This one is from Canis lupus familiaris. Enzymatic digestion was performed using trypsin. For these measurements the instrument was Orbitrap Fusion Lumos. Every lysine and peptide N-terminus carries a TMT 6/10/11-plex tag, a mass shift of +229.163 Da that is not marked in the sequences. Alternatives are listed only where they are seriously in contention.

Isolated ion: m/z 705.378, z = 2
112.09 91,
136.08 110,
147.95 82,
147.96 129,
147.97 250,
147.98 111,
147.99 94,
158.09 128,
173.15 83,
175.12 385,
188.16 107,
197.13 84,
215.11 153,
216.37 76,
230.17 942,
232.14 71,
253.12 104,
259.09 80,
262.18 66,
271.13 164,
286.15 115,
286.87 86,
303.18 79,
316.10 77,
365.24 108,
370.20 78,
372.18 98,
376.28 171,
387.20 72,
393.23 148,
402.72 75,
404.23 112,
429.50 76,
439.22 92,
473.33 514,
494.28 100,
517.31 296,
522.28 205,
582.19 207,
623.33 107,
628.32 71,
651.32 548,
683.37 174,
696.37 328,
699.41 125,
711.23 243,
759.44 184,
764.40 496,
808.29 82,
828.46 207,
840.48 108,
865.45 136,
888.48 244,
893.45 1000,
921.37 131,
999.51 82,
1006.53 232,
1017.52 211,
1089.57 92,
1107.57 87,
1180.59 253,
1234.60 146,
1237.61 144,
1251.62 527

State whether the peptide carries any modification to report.
Yes. Modification(s): deamidation on Q5.

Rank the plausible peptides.
YEELQ[+0.9840]ITAGR, probability 0.99

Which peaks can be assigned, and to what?
112.09 Imm-R-NH3 | 136.08 Imm-Y | 158.09 y1-NH3+ | 175.12 y1+ | 215.11 y2-NH3+ | 230.17 intact tag | 232.14 y2+ | 259.09 int. EE | 286.15 y3-NH3+ | 303.18 y3+ | 365.24 a1+ | 372.18 int. EEL | 387.20 y4-NH3+ | 393.23 b1+ | 404.23 y4+ | 494.28 a2+ | 517.31 y5+ | 522.28 b2+ | 623.33 a3+ | 651.32 b3+ | 696.37 parent-H2O++ | 759.44 y7+ | 764.40 b4+ | 865.45 a5+ | 888.48 y8+ | 893.45 b5+ | 999.51 y9-H2O+ | 1006.53 b6+ | 1017.52 y9+ | 1089.57 b7-H2O+ | 1107.57 b7+